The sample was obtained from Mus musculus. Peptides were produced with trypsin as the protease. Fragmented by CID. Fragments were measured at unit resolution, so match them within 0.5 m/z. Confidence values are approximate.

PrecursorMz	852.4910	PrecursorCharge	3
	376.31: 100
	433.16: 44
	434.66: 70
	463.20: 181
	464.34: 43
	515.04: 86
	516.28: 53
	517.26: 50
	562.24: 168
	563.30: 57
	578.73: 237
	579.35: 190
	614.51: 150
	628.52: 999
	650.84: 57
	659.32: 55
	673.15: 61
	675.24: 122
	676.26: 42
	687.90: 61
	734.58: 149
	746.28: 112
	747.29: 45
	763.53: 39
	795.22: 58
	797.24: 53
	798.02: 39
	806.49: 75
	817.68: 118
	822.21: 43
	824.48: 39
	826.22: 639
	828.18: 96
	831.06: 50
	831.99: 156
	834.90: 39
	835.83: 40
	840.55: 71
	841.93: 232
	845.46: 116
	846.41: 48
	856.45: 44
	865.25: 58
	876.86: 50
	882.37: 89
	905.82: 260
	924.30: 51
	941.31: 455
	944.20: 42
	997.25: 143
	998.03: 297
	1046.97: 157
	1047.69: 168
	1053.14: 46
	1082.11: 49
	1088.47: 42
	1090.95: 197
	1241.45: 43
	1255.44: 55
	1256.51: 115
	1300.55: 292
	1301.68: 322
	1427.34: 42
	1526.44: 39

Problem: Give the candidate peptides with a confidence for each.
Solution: [+229.1629]-LNTVAHYQVPDGSVVALVSK[+229.1629], high

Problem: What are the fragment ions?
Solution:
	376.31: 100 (y1)
	433.16: 44 (b6++)
	434.66: 70 (none)
	463.20: 181 (y2)
	464.34: 43 (y2 isotope)
	515.04: 86 (b7++)
	516.28: 53 (none)
	517.26: 50 (none)
	562.24: 168 (y3)
	563.30: 57 (y3 isotope)
	578.73: 237 (b8++)
	579.35: 190 (none)
	614.51: 150 (none)
	628.52: 999 (b9++)
	650.84: 57 (y11++)
	659.32: 55 (none)
	673.15: 61 (none)
	675.24: 122 (y4)
	676.26: 42 (y4 isotope)
	687.90: 61 (none)
	734.58: 149 (b11++)
	746.28: 112 (y5)
	747.29: 45 (y5 isotope)
	763.53: 39 (none)
	795.22: 58 (none)
	797.24: 53 (none)
	798.02: 39 (none)
	806.49: 75 (b13++)
	817.68: 118 (none)
	822.21: 43 (none)
	824.48: 39 (none)
	826.22: 639 (none)
	828.18: 96 (none)
	831.06: 50 (none)
	831.99: 156 (none)
	834.90: 39 (none)
	835.83: 40 (none)
	840.55: 71 (none)
	841.93: 232 (none)
	845.46: 116 (y6)
	846.41: 48 (y6 isotope)
	856.45: 44 (none)
	865.25: 58 (b6)
	876.86: 50 (none)
	882.37: 89 (none)
	905.82: 260 (none)
	924.30: 51 (none)
	941.31: 455 (b16++)
	944.20: 42 (none)
	997.25: 143 (none)
	998.03: 297 (b17++)
	1046.97: 157 (b18++)
	1047.69: 168 (none)
	1053.14: 46 (none)
	1082.11: 49 (none)
	1088.47: 42 (y9)
	1090.95: 197 (b19++)
	1241.45: 43 (none)
	1255.44: 55 (b9)
	1256.51: 115 (none)
	1300.55: 292 (y11)
	1301.68: 322 (none)
	1427.34: 42 (none)
	1526.44: 39 (none)

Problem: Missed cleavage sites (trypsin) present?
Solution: No.